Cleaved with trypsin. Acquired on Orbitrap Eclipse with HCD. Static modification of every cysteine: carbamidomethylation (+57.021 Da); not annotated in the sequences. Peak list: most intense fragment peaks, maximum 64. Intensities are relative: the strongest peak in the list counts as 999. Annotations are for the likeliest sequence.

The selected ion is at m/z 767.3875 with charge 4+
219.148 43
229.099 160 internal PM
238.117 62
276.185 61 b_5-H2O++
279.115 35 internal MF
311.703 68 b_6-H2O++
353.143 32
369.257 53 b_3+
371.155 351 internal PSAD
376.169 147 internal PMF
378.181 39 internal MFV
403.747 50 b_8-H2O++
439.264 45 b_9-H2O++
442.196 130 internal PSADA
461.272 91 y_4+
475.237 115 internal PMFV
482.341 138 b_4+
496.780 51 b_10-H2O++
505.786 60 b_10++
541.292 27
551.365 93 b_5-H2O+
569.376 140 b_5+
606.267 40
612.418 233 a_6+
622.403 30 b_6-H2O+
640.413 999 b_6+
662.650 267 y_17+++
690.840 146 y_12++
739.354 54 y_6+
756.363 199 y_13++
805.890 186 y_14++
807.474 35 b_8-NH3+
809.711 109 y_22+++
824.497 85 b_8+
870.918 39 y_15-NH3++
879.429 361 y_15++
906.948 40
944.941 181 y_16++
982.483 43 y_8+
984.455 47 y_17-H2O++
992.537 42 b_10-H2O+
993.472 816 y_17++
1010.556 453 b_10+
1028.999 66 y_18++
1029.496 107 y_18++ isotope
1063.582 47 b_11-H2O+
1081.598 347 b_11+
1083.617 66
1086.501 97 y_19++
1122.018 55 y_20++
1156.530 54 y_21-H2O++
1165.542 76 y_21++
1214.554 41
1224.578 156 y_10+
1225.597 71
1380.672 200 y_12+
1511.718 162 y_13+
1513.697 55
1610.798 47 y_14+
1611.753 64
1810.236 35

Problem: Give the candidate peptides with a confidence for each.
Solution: RVIISAPSADAPMFVMGVNQDKYDNSLK (99%)

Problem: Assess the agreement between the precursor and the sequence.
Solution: The error is -3.4 ppm, given a calculated m/z of 767.3901.